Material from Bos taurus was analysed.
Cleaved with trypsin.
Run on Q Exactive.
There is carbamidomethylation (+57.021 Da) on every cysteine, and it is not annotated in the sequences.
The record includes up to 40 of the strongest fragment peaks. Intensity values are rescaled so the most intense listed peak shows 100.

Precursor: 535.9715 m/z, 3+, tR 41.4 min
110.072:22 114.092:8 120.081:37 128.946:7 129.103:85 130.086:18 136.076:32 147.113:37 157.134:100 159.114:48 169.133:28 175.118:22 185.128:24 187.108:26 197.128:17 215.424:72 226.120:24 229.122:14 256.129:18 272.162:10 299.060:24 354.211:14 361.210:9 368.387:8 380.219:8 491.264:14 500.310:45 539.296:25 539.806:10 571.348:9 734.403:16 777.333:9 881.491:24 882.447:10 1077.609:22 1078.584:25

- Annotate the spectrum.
  147.113 (y1) | 500.310 (y4) | 571.348 (y5) | 881.491 (y7) | 1077.609 (y9) | 185.128 (b2) | 272.162 (b3) | 129.103 (y1-18) | 130.086 (y1-17) | 157.134 (a2) | 256.129 (internal SAP) | 354.211 (internal PQK) | 120.081 (imm F) | 136.076 (imm Y)

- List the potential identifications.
  AISVSAPVFYAPQKK
How sure: near certain, 99%